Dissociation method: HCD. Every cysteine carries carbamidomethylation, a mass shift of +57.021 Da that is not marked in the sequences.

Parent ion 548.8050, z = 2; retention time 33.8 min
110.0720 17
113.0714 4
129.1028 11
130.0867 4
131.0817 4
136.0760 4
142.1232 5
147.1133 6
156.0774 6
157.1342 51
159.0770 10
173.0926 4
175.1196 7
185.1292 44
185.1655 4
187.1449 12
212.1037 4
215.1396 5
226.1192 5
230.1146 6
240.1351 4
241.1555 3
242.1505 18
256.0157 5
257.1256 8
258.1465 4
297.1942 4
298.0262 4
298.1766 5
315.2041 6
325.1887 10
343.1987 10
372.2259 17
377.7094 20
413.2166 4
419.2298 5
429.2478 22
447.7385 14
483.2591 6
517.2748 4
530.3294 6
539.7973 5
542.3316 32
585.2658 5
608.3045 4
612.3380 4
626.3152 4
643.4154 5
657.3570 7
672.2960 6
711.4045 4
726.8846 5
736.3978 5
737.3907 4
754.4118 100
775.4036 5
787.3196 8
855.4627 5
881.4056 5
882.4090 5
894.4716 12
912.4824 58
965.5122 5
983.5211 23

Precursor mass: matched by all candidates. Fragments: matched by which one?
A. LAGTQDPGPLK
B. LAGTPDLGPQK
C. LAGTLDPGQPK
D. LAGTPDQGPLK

LAGTPDLGPQK, choice B.

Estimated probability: 99%
Matched peaks:
129.10,y1-H2O
130.09,y1-NH3
131.08,internal GT-CO
147.11,y1
157.13,a2
159.08,internal GT
185.13,b2
212.10,internal AGT-H2O
226.12,internal PQ
230.11,internal AGT
242.15,b3
258.15,y2-NH3
315.20,a4
325.19,b4-H2O
343.20,b4
372.23,y3
377.71,y7^2
419.23,y8-H2O^2
429.25,y4
447.74,y9-H2O^2
483.26,y10-H2O^2
539.80,precursor-H2O^2
542.33,y5
608.30,internal PDLGPQ
657.36,y6
736.40,y7-H2O
737.39,y7-NH3
754.41,y7
855.46,y8
894.47,y9-H2O
912.48,y9
965.51,y10-H2O
983.52,y10